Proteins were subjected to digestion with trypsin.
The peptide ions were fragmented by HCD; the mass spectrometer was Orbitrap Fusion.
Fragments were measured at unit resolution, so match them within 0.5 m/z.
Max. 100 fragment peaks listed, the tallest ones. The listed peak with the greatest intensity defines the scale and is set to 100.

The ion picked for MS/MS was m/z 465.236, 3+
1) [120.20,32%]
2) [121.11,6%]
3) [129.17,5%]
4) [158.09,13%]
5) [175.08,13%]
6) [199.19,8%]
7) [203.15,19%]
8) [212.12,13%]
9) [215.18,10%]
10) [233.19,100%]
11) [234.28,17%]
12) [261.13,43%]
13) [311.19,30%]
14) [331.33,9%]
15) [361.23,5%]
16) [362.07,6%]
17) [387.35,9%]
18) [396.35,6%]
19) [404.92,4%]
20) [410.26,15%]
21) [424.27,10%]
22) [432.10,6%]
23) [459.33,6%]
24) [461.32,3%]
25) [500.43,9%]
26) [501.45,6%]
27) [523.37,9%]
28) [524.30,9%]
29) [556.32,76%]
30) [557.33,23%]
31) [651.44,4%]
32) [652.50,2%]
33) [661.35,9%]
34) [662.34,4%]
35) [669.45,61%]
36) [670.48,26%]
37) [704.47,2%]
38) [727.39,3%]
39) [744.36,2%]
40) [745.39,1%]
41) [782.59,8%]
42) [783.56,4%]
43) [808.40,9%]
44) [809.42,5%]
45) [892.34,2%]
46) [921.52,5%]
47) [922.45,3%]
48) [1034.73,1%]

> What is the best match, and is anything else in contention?
MVEILFHYADR (confidence 98%)

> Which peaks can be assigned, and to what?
[(120.20, "immonium F"), (158.09, "y1-17"), (175.08, "y1"), (203.15, "a2"), (331.33, "y5(2+)"), (361.23, "y3"), (404.92, "y6(2+)"), (459.33, "precursor-18(3+)"), (461.32, "y7(2+)"), (524.30, "y4"), (661.35, "y5"), (662.34, "y5+i"), (808.40, "y6"), (809.42, "y6+i"), (921.52, "y7"), (922.45, "y7+i"), (1034.73, "y8")]

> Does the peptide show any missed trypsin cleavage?
Count: 0.

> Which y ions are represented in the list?
y1, y3, y4, y5, y6, y7 and y8.

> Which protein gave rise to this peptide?
Vacuolar protein sorting-associated protein 8 homolog (VPS8, Q8N3P4), residues 549 to 559.